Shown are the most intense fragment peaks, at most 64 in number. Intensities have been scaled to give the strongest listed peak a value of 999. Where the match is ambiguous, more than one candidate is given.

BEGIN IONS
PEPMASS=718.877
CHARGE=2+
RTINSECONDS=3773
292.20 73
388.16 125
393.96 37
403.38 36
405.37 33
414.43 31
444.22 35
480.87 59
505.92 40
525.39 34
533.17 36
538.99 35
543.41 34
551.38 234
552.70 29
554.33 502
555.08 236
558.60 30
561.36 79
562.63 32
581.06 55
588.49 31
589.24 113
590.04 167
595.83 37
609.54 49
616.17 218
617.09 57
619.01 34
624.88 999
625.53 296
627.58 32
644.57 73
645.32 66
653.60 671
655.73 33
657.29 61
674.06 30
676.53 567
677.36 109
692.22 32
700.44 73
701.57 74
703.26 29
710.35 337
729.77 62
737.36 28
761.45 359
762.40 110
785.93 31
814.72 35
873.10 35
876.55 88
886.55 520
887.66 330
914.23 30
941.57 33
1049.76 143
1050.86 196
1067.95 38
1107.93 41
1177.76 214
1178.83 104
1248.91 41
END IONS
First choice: RVSFADPIYQAGL (confidence 99%)
Formula: C66H101N17O19
Explained intensity: 61%
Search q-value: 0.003
Protein match: Telomere-associated protein RIF1 (RIF1, Q5UIP0)
Precursor neutral mass: 1435.739 Da
Order not shown by the fragments: R1-A5, P7-I8
Annotated peaks:
y_4	388.16
y_5	551.38
y_7	761.45
y_8	876.55
b_5	561.36
b_6	676.53
b_8	886.55
b_9	1049.76
b_10	1177.76
b_10(2+)	589.24
b_11	1248.91
b_11(2+)	624.88
b_12(2+)	653.60
b_5-18	543.41
parent-18(2+)	710.35
b_6+i	677.36
y_7+i	762.40
b_8+i	887.66
b_10+i	1178.83

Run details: Sample from Homo sapiens. Protease used: trypsin. Instrument: LTQ Orbitrap Velos (fragmentation by CID). Fragment masses are of low resolution, good to about 0.5 m/z.